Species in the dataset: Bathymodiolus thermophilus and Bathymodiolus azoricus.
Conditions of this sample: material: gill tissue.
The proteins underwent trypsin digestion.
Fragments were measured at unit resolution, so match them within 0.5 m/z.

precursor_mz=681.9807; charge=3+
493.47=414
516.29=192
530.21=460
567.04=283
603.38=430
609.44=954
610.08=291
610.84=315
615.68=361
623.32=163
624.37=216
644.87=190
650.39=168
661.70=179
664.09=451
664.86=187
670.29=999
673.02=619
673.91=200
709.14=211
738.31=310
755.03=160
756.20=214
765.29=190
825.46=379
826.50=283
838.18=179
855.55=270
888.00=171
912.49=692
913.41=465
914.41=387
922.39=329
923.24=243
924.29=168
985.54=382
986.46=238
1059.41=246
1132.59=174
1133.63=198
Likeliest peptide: SLWENQNLFSSDSNSTSK
How sure: 0.90
Molecular formula: C86H130N24O34 | Calculated mass: 2042.9181 Da | Bond coverage: 9 of 17 | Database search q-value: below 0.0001 | Precursor neutral mass: 2042.920 Da | Order not fixed by the main ion series: S1-L2, W3-E4, N5-L8, N14-S15, T16-K18
Ion assignments:
493.47=414 <?>
516.29=192 <b4>
530.21=460 <y10++>
567.04=283 <b9++>
603.38=430 <?>
609.44=954 <?>
610.08=291 <?>
610.84=315 <?>
615.68=361 <?>
623.32=163 <y6>
624.37=216 <?>
644.87=190 <b11-H2O++>
650.39=168 <?>
661.70=179 <?>
664.09=451 <?>
664.86=187 <?>
670.29=999 <?>
673.02=619 <?>
673.91=200 <?>
709.14=211 <?>
738.31=310 <y7>
755.03=160 <b13++>
756.20=214 <?>
765.29=190 <y14++>
825.46=379 <y8>
826.50=283 <?>
838.18=179 <?>
855.55=270 <b15++>
888.00=171 <?>
912.49=692 <y9>
913.41=465 <y9 isotope>
914.41=387 <?>
922.39=329 <y16++>
923.24=243 <?>
924.29=168 <?>
985.54=382 <b8>
986.46=238 <b8 isotope>
1059.41=246 <y10>
1132.59=174 <b9>
1133.63=198 <?>